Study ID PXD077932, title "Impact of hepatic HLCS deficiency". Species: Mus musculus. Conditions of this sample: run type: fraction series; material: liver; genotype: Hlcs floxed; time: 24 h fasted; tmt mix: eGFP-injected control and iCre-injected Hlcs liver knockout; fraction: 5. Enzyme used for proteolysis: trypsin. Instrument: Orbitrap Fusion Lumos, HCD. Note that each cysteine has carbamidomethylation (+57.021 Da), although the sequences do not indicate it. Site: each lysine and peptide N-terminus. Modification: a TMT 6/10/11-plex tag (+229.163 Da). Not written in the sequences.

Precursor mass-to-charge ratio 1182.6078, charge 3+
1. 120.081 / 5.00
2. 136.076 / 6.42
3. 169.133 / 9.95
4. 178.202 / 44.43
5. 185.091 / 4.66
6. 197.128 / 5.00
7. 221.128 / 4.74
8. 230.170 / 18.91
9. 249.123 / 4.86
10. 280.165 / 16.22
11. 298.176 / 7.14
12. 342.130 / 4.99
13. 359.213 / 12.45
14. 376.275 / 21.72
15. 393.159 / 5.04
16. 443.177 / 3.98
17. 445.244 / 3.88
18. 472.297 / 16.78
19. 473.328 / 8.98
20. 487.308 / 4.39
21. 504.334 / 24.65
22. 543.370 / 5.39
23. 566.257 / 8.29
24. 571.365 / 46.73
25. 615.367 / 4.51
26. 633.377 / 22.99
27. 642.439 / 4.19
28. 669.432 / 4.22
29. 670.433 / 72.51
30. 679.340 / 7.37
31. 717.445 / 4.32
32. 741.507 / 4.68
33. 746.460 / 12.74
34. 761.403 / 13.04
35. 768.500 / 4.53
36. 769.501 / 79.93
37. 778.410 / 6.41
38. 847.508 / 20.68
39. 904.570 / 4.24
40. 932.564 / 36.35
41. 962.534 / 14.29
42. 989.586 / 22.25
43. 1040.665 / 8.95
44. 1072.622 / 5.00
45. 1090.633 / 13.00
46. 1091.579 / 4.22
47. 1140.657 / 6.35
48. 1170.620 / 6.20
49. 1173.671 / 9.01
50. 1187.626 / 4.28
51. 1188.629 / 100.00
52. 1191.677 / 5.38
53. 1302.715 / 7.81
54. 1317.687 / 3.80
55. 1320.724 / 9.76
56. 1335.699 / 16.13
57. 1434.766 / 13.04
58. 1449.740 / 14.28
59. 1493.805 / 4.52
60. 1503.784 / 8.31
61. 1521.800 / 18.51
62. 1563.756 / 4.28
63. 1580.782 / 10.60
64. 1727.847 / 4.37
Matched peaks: 376.275: y1 +K | 504.334: y2 +Q | 633.377: y3 +E | 746.460: y4 +L | 847.508: y5 +T | 962.534: y6 +D | 1091.579: y7 +E | 1188.629: y8 +P | 1335.699: y9 +F | 1449.740: y10 +N | 1580.782: y11 +M | 1727.847: y12 +F | 359.213: b1 +E | 472.297: b2 +L | 571.365: b3 +V | 670.433: b4 +V | 769.501: b5 +V | 932.564: b6 +Y | 989.586: b7 +G | 1090.633: b8 +T | 1191.677: b9 +T | 1320.724: b10 +E | 1434.766: b11 +N | 1521.800: b12 +S | 487.308: y2-17 | 615.367: y3-18 | 1170.620: y8-18 | 1317.687: y9-18 | 1563.756: y11-17 | 1072.622: b8-18 | 1173.671: b9-18 | 1302.715: b10-18 | 1503.784: b12-18 | 543.370: a3 | 642.439: a4 | 741.507: a5 | 904.570: a6 | 1493.805: a12 | 169.133: int. PV-28 | 185.091: int. SP | 197.128: int. PV | 221.128: int. TF-28 | 249.123: int. TF | 280.165: int. PVT-18 | 298.176: int. PVT | 342.130: int. PED | 393.159: int. FMN | 443.177: int. PEDT | 445.244: int. PVTF | 120.081: imm. F | 136.076: imm. Y | 230.170: tag ion
First choice: ELVVVYGTTENSPVTFMNFPEDTLEQK (confidence 99%)
Formula: C154[13C]8H251N33[15N]2O51S | Error: -1.1 ppm | Explained intensity: 87% | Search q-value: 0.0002 | Stretches of unproven order: P13-T15